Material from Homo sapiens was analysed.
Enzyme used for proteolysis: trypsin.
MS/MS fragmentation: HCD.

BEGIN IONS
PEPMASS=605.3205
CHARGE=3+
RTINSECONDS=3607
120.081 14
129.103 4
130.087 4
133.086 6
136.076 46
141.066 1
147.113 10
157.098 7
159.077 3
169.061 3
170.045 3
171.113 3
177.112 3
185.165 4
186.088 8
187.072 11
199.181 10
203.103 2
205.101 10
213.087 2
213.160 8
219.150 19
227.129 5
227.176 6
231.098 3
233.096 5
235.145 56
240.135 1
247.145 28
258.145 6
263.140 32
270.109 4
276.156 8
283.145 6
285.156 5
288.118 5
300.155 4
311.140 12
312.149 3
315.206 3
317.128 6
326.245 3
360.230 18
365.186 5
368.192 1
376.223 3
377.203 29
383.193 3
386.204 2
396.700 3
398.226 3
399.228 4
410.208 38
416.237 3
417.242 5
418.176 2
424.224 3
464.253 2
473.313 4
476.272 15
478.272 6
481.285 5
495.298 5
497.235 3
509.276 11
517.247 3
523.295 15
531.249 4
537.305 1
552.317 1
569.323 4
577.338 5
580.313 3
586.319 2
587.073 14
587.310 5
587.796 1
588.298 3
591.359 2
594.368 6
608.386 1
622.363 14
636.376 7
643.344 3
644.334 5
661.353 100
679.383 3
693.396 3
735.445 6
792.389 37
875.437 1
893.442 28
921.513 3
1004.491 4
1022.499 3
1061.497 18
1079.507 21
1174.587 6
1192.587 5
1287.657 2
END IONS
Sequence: VYFVLLGETMGQVTEK
Estimated confidence: 99%
Modifications: none; Bond coverage: 12 of 15; Protein: Integrin alpha-9 (ITGA9, Q13797); Protein positions: 530-545; Observed mass: 1812.940 Da
Ion assignments: 147.113 -> y1 +K, 276.156 -> y2 +E, 377.203 -> y3 +T, 476.272 -> y4 +V, 661.353 -> y6 +GQ, 792.389 -> y7 +M, 396.700 -> y7++, 893.442 -> y8 +T, 1079.507 -> y10 +GE, 1192.587 -> y11 +L, 263.140 -> b2 +VY, 410.208 -> b3 +F, 509.276 -> b4 +V, 622.363 -> b5 +L, 735.445 -> b6 +L, 921.513 -> b8 +GE, 129.103 -> y1-H2O, 130.087 -> y1-NH3, 258.145 -> y2-H2O, 586.319 -> y5-H2O, 587.310 -> y5-NH3, 643.344 -> y6-H2O, 875.437 -> y8-H2O, 1061.497 -> y10-H2O, 531.249 -> y10-H2O++, 1174.587 -> y11-H2O, 587.796 -> y11-H2O++, 1287.657 -> y12-H2O, 235.145 -> a2, 481.285 -> a4, 594.368 -> a5, 159.077 -> int(GE-CO), 169.061 -> int(GE-H2O), 171.113 -> int(LG), 185.165 -> int(VL-CO), 186.088 -> int(GQ), 187.072 -> int(GE), 199.181 -> int(LL-CO), 203.103 -> int(ET-CO), 205.101 -> int(TM-CO), 213.087 -> int(ET-H2O), 213.160 -> int(VL), 219.150 -> int(FV-CO), 227.176 -> int(LL), 231.098 -> int(ET), 233.096 -> int(TM), 247.145 -> int(FV), 270.109 -> int(GET-H2O), 283.145 -> int(YF-CO), 285.156 -> int(GQV), 288.118 -> int(GET), 300.155 -> int(LGE), 311.140 -> int(YF), 317.128 -> int(MGQ), 326.245 -> int(VLL), 360.230 -> int(FVL), 386.204 -> int(GQVT), 418.176 -> int(TMGQ), 473.313 -> int(FVLL), 523.295 -> int(YFVL), 120.081 -> imm. F, 136.076 -> imm. Y